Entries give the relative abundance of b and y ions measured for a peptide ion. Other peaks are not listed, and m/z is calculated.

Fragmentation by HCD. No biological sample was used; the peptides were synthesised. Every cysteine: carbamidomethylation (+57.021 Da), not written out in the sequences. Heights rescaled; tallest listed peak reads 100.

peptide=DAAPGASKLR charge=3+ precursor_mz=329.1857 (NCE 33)
<peaks>
- MZ=175.119|INT=29 [y1]
- MZ=187.071|INT=26 [b2]
- MZ=252.169|INT=3 [y4++]
- MZ=287.687|INT=2 [y5++]
- MZ=288.203|INT=12 [y2]
- MZ=316.198|INT=10 [y6++]
- MZ=364.724|INT=46 [y7++]
- MZ=400.243|INT=2 [y8++]
- MZ=416.298|INT=8 [y3]
- MZ=503.330|INT=21 [y4]
- MZ=574.367|INT=21 [y5]
- MZ=631.389|INT=100 [y6]
- MZ=728.441|INT=11 [y7]
</peaks>

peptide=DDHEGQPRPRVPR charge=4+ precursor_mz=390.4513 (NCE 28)
<peaks>
- MZ=175.119|INT=3 [y1]
- MZ=186.124|INT=1 [y3++]
- MZ=231.061|INT=3 [b2]
- MZ=272.172|INT=5 [y2]
- MZ=293.187|INT=2 [y7+++]
- MZ=312.701|INT=9 [y5++]
- MZ=335.874|INT=1 [y8+++]
- MZ=341.625|INT=1 [b6++]
- MZ=354.881|INT=44 [y9+++]
- MZ=368.120|INT=8 [b3]
- MZ=371.240|INT=2 [y3]
- MZ=396.855|INT=4 [b10+++]
- MZ=397.895|INT=100 [y10+++]
- MZ=439.278|INT=3 [y7++]
- MZ=443.581|INT=63 [y11+++]
- MZ=462.229|INT=2 [b12+++]
- MZ=481.924|INT=8 [y12+++]
- MZ=497.163|INT=3 [b4]
- MZ=531.818|INT=7 [y9++]
- MZ=554.184|INT=2 [b5]
- MZ=596.339|INT=6 [y10++]
- MZ=624.394|INT=1 [y5]
- MZ=682.243|INT=1 [b6]
</peaks>

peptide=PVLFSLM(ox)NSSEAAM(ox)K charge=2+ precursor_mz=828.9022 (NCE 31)
<peaks>
- MZ=147.113|INT=7 [y1]
- MZ=197.128|INT=100 [b2]
- MZ=294.148|INT=13 [y2]
- MZ=310.213|INT=62 [b3]
- MZ=365.185|INT=11 [y3]
- MZ=436.222|INT=14 [y4]
- MZ=457.281|INT=10 [b4]
- MZ=500.707|INT=1 [y9++]
- MZ=544.313|INT=7 [b5]
- MZ=557.249|INT=2 [y10++]
- MZ=565.265|INT=3 [y5]
- MZ=652.297|INT=7 [y6]
- MZ=657.397|INT=3 [b6]
- MZ=674.300|INT=3 [y12++]
- MZ=730.842|INT=3 [y13++]
- MZ=739.329|INT=8 [y7]
- MZ=804.432|INT=2 [b7]
- MZ=853.372|INT=11 [y8]
- MZ=1000.407|INT=11 [y9]
- MZ=1005.507|INT=3 [b9]
- MZ=1113.491|INT=7 [y10]
- MZ=1200.524|INT=16 [y11]
- MZ=1221.582|INT=3 [b11]
- MZ=1347.592|INT=11 [y12]
- MZ=1460.676|INT=4 [y13]
</peaks>

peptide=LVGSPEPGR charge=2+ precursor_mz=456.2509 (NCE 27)
<peaks>
- MZ=175.119|INT=3 [y1]
- MZ=213.160|INT=37 [b2]
- MZ=270.181|INT=6 [b3]
- MZ=278.148|INT=8 [y5++]
- MZ=321.664|INT=2 [y6++]
- MZ=329.193|INT=7 [y3]
- MZ=357.213|INT=9 [b4]
- MZ=399.709|INT=2 [y8++]
- MZ=458.236|INT=2 [y4]
- MZ=555.289|INT=45 [y5]
- MZ=583.309|INT=2 [b6]
- MZ=642.321|INT=6 [y6]
- MZ=699.342|INT=100 [y7]
- MZ=798.410|INT=7 [y8]
</peaks>

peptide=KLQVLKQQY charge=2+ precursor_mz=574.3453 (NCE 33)
<peaks>
- MZ=182.081|INT=45 [y1]
- MZ=242.186|INT=74 [b2]
- MZ=310.140|INT=31 [y2]
- MZ=370.245|INT=56 [b3]
- MZ=419.779|INT=23 [b7++]
- MZ=438.198|INT=21 [y3]
- MZ=469.313|INT=79 [b4]
- MZ=483.808|INT=31 [b8++]
- MZ=566.293|INT=79 [y4]
- MZ=582.397|INT=100 [b5]
- MZ=679.377|INT=61 [y5]
- MZ=710.492|INT=50 [b6]
- MZ=778.446|INT=48 [y6]
- MZ=838.551|INT=48 [b7]
- MZ=906.504|INT=42 [y7]
- MZ=966.609|INT=4 [b8]
- MZ=1019.588|INT=31 [y8]
</peaks>

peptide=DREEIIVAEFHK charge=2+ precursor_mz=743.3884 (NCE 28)
<peaks>
- MZ=147.113|INT=37 [y1]
- MZ=284.172|INT=54 [y2]
- MZ=431.240|INT=38 [y3]
- MZ=463.751|INT=8 [b8++]
- MZ=528.272|INT=7 [b9++]
- MZ=530.221|INT=8 [b4]
- MZ=560.283|INT=10 [y4]
- MZ=631.320|INT=19 [y5]
- MZ=670.336|INT=51 [b11++]
- MZ=685.875|INT=82 [y11++]
- MZ=730.388|INT=9 [y6]
- MZ=756.389|INT=18 [b6]
- MZ=843.472|INT=8 [y7]
- MZ=855.457|INT=22 [b7]
- MZ=926.494|INT=23 [b8]
- MZ=1055.537|INT=68 [b9]
- MZ=1202.605|INT=100 [b10]
- MZ=1339.664|INT=16 [b11]
</peaks>